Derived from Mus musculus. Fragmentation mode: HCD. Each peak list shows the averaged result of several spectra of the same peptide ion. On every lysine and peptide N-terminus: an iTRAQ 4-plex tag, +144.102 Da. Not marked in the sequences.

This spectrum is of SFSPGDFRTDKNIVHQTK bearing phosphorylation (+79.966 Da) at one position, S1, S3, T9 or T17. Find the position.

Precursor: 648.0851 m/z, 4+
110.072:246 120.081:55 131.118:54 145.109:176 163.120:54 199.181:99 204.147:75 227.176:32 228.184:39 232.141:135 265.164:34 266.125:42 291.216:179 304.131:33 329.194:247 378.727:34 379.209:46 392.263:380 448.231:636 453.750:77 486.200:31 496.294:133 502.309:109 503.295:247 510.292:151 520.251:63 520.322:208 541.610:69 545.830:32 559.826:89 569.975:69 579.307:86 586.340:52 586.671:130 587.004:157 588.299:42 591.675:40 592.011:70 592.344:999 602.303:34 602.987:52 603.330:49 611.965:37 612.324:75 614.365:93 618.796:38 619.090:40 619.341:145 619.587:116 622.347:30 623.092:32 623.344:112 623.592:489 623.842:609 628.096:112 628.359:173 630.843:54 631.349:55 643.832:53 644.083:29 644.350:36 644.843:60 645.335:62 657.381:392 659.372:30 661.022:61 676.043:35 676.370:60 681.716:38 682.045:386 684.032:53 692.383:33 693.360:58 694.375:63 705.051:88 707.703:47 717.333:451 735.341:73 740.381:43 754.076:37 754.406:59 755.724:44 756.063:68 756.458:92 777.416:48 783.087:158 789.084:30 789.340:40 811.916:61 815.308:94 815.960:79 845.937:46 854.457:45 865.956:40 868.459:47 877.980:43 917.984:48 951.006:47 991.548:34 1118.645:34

b1 at 232.141 and b2 at 379.209: consistent with S3, not with S1. The fragment evidence, y12^3+ at 592.344, y15^3+ at 682.045 and b6 at 815.308, agrees with S3 but not with T9. Compatible with y12^3+ at 592.344, y4 at 657.381 and y15^3+ at 682.045: S3. Not compatible: T17. The peptide is SFS[+79.9663]PGDFRTDKNIVHQTK, with the modification on S3.

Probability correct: 99%
Ion assignments: 110.072 [imm(H)] | 120.081 [imm(F)] | 145.109 [whole tag] | 204.147 [a1] | 232.141 [b1] | 266.125 [HQ internal] | 291.216 [y1] | 329.194 [y4^2+] | 378.727 [y5^2+] | 379.209 [b2] | 392.263 [y2] | 448.231 [b3-98] | 502.309 [y3-18] | 503.295 [y3-17] | 520.251 [DFRT internal] | 520.322 [y3] | 592.344 [y12^3+] | 602.303 [b5-98] | 603.330 [TDKN internal] | 611.965 [b13^3+] | 618.796 [b10-98^2+] | 623.592 [p-98^4+] | 623.842 [p-98^4+ isotope] | 643.832 [p-17^4+] | 644.083 [p-17^4+ isotope] | 657.381 [y4] | 682.045 [y15^3+] | 717.333 [b6-98] | 811.916 [b12-98^2+] | 815.308 [b6] | 868.459 [b13-98^2+] | 917.984 [b14-98^2+]